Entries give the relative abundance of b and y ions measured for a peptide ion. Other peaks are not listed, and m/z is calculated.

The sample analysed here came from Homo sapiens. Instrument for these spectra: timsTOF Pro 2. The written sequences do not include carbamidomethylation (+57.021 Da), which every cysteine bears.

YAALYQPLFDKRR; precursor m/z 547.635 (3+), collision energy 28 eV
[235.108, 75] = b2
[306.145, 51] = b3
[331.220, 31] = y2
[459.315, 100] = y3
[466.277, 62] = y7(2+)
[530.307, 63] = y8(2+)
[574.342, 56] = y4
[611.838, 85] = y9(2+)
[668.380, 16] = y10(2+)
[703.899, 56] = y11(2+)
[710.351, 31] = b6
[739.417, 50] = y12(2+)
[834.494, 75] = y6
[931.547, 37] = y7

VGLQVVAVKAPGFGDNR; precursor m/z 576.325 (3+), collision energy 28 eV
[289.162, 57] = y2
[304.643, 72] = y5(2+)
[381.680, 50] = y7(2+)
[398.240, 65] = b4
[461.210, 37] = y4
[481.246, 100] = y9(2+)
[497.308, 50] = b5
[530.780, 78] = y10(2+)
[566.299, 30] = y11(2+)
[596.377, 46] = b6
[615.833, 85] = y12(2+)
[665.300, 15] = y6
[665.367, 55] = y13(2+)
[667.414, 43] = b7
[729.397, 55] = y14(2+)
[762.353, 72] = y7
[814.449, 13] = y16(2+)
[833.390, 13] = y8
[961.485, 13] = y9
[965.614, 67] = b10
[1131.591, 27] = y11
[1230.659, 16] = y12

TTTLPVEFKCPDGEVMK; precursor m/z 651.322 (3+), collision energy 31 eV
[278.153, 29] = y2
[304.150, 65] = b3
[377.222, 38] = y3
[417.234, 62] = b4
[468.202, 10] = y8(2+)
[563.286, 42] = y5
[605.783, 39] = y10(2+)
[670.305, 39] = y11(2+)
[768.365, 100] = y13(2+)
[775.365, 49] = y7
[824.907, 32] = y14(2+)
[875.431, 48] = y15(2+)
[889.467, 19] = b8
[925.955, 30] = y16(2+)
[935.396, 38] = y8
[1063.491, 39] = y9
[1210.559, 9] = y10
[1339.602, 12] = y11
[1438.671, 21] = y12

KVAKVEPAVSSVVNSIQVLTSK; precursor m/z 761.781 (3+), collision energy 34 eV
[335.193, 60] = y3
[448.277, 54] = y4
[461.790, 51] = b9(2+)
[495.285, 48] = y9(2+)
[505.306, 34] = b10(2+)
[526.371, 31] = b5
[547.345, 44] = y5
[548.822, 100] = b11(2+)
[598.356, 46] = b12(2+)
[647.890, 26] = b13(2+)
[655.414, 55] = b6
[675.404, 48] = y6
[704.912, 24] = b14(2+)
[748.428, 24] = b15(2+)
[788.488, 12] = y7
[804.970, 42] = b16(2+)
[823.504, 41] = b8
[875.520, 65] = y8
[918.533, 45] = b18(2+)
[922.572, 32] = b9
[975.075, 25] = b19(2+)
[989.563, 68] = y9
[993.068, 14] = y19(2+)
[1009.604, 12] = b10
[1088.631, 12] = y10
[1096.636, 28] = b11

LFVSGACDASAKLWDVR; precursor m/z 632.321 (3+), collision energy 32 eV
[261.160, 84] = b2
[274.187, 100] = y2
[360.228, 15] = b3
[389.214, 36] = y3
[447.260, 30] = b4
[523.293, 32] = y9(2+)
[575.294, 41] = y4
[575.319, 59] = b6
[660.822, 47] = y11(2+)
[660.834, 14] = b13(2+)
[688.378, 53] = y5
[696.340, 70] = y12(2+)
[724.851, 35] = y13(2+)
[768.367, 99] = y14(2+)
[816.473, 54] = y6
[817.901, 30] = y15(2+)
[887.510, 19] = y7
[974.542, 93] = y8
[1045.579, 86] = y9
[1160.606, 14] = y10
[1320.662, 16] = b13
[1448.695, 15] = y13
[1535.727, 82] = y14

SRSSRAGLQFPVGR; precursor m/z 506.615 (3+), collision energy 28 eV
[232.140, 59] = y2
[331.172, 56] = b3
[331.209, 29] = y3
[351.686, 35] = b7(2+)
[418.204, 65] = b4
[428.262, 53] = y4
[472.257, 26] = b9(2+)
[472.769, 43] = y9(2+)
[545.791, 100] = b10(2+)
[575.330, 53] = y5
[594.318, 42] = b11(2+)
[594.336, 26] = y11(2+)
[637.852, 58] = y12(2+)
[643.852, 12] = b12(2+)
[645.343, 24] = b6
[672.363, 22] = b13(2+)
[702.364, 65] = b7
[703.389, 65] = y6
[815.448, 46] = b8
[816.473, 24] = y7
[944.531, 23] = y9